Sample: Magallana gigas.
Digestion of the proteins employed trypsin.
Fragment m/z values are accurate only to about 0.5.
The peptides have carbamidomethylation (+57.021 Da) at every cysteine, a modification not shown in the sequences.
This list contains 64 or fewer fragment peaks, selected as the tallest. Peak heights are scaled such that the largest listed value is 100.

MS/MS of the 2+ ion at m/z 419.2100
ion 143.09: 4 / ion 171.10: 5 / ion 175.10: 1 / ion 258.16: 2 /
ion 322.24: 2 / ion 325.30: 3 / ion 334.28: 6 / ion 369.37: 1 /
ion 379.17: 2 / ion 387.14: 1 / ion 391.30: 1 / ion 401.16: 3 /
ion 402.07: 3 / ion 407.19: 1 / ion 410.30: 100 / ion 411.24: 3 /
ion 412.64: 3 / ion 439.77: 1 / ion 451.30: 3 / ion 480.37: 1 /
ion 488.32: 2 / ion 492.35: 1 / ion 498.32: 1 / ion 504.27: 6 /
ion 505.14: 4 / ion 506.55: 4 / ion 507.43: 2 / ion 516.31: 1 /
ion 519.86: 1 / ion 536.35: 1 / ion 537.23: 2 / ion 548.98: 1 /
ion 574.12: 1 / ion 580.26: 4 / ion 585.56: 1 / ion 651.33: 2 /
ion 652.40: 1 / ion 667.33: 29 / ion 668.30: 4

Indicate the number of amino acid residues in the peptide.
Length: 7 residues.

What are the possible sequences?
GLSEEFR, 0.99

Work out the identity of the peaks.
143.09 a2; 171.10 b2; 322.24 y2; 334.28 y5++; 410.30 prec-H2O++; 451.30 y3; 488.32 a5; 580.26 y4; 667.33 y5; 668.30 y5 M+1

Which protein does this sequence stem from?
Bacterial surface antigen (D15) domain-containing protein (A0A8W8MW13), residues 390 to 396; number of other genes with the same peptide: 5.

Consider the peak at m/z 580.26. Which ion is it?
What appears at m/z 580.26 is y4, namely the last 4 residues (EEFR), charge 1+.

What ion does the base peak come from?
The ion prec-H2O++ accounts for m/z 410.30: the whole peptide after loss of water.